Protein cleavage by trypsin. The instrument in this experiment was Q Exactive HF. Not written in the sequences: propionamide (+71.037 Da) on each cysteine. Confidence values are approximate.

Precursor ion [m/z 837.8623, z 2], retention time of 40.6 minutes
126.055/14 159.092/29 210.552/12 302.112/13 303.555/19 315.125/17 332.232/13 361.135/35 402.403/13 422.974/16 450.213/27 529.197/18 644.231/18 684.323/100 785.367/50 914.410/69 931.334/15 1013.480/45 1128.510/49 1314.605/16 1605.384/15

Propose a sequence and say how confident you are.
SDGTWDVETPHGSMR [0.99]

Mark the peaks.
450.21,y4
684.32,y6 +PH
785.37,y7 +T
914.41,y8 +E
1013.48,y9 +V
1128.51,y10 +D
361.14,b4
529.20,b5-H2O
644.23,b6-H2O
302.11,internal WD
159.09,immonium W

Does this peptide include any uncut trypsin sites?
No.